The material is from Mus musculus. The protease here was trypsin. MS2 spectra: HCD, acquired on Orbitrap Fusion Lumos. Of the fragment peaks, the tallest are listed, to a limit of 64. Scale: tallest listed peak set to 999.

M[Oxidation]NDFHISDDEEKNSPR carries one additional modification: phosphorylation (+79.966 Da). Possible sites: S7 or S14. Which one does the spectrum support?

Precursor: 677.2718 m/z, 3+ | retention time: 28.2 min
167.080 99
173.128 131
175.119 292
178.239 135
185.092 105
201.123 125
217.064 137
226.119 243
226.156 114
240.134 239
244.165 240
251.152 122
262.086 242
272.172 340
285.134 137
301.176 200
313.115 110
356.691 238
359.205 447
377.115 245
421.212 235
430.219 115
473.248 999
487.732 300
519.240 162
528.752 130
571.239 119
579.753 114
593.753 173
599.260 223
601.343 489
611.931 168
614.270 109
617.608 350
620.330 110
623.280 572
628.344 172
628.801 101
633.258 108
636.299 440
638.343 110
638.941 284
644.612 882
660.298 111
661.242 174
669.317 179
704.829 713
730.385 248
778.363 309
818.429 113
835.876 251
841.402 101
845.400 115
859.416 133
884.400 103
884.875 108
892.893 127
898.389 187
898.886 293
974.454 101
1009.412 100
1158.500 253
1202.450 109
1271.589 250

A modification at S7 accounts for y3+ at 359.205, y4+ at 473.248 and y5+ at 601.343, whereas one at S14 does not. Position of the modification: S7. Written out: M[Oxidation]NDFHIS[Phospho]DDEEKNSPR.

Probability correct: 0.99
Marked peaks: 167.08 int(SP-H2O), 175.12 y1+, 185.09 int(SP), 251.15 int(HI), 262.09 b2+, 272.17 y2+, 285.13 int(FH), 301.18 y5++, 313.12 b3-CH4SO+, 356.69 y6-H2O++, 359.21 y3+, 377.12 b3+, 421.21 y7-H2O++, 430.22 y7++, 473.25 y4+, 487.73 y8++, 579.75 y10-H3PO4++, 601.34 y5+, 636.30 y11-H3PO4++, 644.61 p-H3PO4+++, 661.24 b5+, 704.83 y12-H3PO4++, 730.39 y6+, 778.36 y13-H3PO4++, 835.88 y14-H3PO4++, 892.89 y15-H3PO4++, 974.45 y8+, 1158.50 y10-H3PO4+, 1202.45 b10-H3PO4+, 1271.59 y11-H3PO4+